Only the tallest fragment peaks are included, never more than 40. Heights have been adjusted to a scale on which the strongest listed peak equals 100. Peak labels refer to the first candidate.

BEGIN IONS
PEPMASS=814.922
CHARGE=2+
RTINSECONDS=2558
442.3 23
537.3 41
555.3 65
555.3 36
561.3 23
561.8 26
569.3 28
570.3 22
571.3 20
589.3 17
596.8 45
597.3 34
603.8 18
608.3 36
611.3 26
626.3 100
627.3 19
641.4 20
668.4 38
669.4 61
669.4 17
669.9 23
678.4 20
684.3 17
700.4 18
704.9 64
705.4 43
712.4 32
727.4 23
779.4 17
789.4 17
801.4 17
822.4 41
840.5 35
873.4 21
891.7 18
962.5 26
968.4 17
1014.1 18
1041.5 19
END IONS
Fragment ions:
- 589.3: y_6
- 789.4: y_8 +AE
- 442.3: b_4
- 555.3: b_5 +L
- 626.3: b_6 +A
- 727.4: b_7 +T
- 840.5: b_8 +L
- 700.4: y_7-H2O
- 537.3: b_5-H2O
- 608.3: b_6-H2O
- 822.4: b_8-H2O
- 627.3: b_6 13C
Top candidate: ESPQLATLAEDVTAAL (prob. 90%)
Mods: none; Elemental formula: C70H117N17O27; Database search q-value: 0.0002; Protein match: Microtubule-associated protein 2 (MAP2, P11137); Position in protein: 1807-1822; Residues whose order the peaks leave open: E1-Q4, A9-E10, D11-L16

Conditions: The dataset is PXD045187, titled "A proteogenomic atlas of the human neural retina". The origin of the sample is Homo sapiens. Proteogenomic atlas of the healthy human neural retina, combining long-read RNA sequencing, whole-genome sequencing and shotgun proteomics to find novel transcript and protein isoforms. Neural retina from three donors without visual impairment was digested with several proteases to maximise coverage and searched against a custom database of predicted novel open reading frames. Recorded for this sample: material: neural retina; clinical group: healthy (no visual impairment). Proteolysis: chymotrypsin. Mass spectrometer used: timsTOF Pro 2. Expect fragment mass errors of up to 0.5 m/z.